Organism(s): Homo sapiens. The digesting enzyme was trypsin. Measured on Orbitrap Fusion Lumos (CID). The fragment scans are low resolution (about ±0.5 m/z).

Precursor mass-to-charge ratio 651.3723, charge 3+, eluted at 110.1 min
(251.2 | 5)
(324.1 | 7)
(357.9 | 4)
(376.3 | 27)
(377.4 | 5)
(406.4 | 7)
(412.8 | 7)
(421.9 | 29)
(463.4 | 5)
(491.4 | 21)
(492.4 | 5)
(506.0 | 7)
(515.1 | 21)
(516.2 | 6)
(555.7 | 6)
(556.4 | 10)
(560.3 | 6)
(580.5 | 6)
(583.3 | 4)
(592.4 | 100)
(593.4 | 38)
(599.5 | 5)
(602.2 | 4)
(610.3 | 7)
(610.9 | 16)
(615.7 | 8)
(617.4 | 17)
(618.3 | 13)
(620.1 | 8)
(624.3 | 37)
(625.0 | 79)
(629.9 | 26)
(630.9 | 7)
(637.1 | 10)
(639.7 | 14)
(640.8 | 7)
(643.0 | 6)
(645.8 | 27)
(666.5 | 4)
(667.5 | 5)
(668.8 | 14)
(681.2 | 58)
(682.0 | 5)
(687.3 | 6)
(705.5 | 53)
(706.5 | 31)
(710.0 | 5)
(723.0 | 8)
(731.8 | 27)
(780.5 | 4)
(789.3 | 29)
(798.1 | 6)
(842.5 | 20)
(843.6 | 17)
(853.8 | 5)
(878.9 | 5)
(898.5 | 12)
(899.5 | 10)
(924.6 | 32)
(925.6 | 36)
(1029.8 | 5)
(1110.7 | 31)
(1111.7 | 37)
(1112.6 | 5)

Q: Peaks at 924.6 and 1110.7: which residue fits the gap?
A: Subtraction gives 186.1, which matches the residue mass of tryptophan (W) (186.1).

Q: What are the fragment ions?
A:
ion	m/z
y1 +K(+229.16)	376.3
y2 +D	491.4
y3 +T	592.4
y4 +L	705.5
y5 +H	842.5
y5^2+	421.9
y6^2+ +W	515.1
y8^2+ +PI	620.1
y9^2+ +P	668.8
y12^2+ +GTT	798.1
b4	617.4
b6^2+ +PP	406.4
b7 +I	924.6
b8 +W	1110.7
b9^2+ +H	624.3
b10^2+ +L	681.2
b11^2+ +T	731.8
y8-H2O^2+	610.9
y10-H2O^2+	710.0
b4-H2O	599.5
precursor-H2O^3+	645.8
y1 13C	377.4
y2 13C	492.4
y3 13C	593.4
y4 13C	706.5

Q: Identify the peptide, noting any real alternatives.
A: (+229.16)-QGTTPPIWHLTDK(+229.16) 99%

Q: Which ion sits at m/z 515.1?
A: Ion y6^2+ is the peak at m/z 515.1: the last 6 residues (WHLTDK), charge 2+.

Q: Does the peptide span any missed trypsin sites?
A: No site was missed.

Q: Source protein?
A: Double-stranded RNA-specific adenosine deaminase (ADAR, P55265), residues 346 to 358.

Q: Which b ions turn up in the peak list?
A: b4, b6, b7, b8, b9, b10 and b11.